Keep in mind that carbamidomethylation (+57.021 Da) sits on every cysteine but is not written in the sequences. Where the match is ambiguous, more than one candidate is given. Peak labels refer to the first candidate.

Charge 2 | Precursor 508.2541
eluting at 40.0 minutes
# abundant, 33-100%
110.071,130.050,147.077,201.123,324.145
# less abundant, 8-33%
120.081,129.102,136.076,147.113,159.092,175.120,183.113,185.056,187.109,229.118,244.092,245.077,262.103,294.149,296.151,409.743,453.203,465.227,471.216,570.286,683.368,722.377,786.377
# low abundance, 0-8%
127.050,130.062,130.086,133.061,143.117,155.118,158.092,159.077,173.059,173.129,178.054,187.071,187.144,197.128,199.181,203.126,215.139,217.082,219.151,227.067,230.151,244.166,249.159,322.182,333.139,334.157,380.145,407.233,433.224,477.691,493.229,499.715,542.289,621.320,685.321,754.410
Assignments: y1 +Q at 147.077; y2 +D at 262.103; y3 +A at 333.139; b2 +HW at 324.145; b3 +F at 471.216; b4 +V at 570.286; b5 +L at 683.368; b6 +A at 754.410; y1-NH3 at 130.050; y2-H2O at 244.092; y2-NH3 at 245.077; b3-H2O at 453.203; a2 at 296.151; a4 at 542.289; int(AD-CO) at 159.077; int(AD) at 187.071; int(WF) at 334.157; int(WFV) at 433.224; imm. H at 110.071; imm. F at 120.081; imm. W at 159.092
Best candidate: HWFVLADQ
Assignment confidence: secure, 99%
Could also be: nothing close
Mods: none; Molecular formula: C49H66N12O12; Theoretical neutral mass: 1014.4923 Da; Mass error: +1.3 ppm; Explained intensity: 48%; Bond coverage: 6 of 7; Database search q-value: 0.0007; Protein: Myosin phosphatase Rho-interacting protein (MPRIP, Q6WCQ1); Residues: 406-413; Precursor neutral mass: 1014.494 Da; Residues whose order the peaks leave open: H1-W2

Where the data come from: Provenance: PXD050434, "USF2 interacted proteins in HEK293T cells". The sample is from Homo sapiens. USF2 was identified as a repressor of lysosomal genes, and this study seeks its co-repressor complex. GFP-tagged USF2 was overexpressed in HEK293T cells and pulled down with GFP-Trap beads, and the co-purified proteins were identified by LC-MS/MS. Experimental condition: strain: HEK293T; material: cells; genotype: overexpression of GFP-USF2; treatment: GFP-Trap pull-down (bait GFP-USF2); extract: GFP-Trap eluate. The digest was prepared with trypsin. MS2 spectra: HCD, acquired on Orbitrap Exploris 240.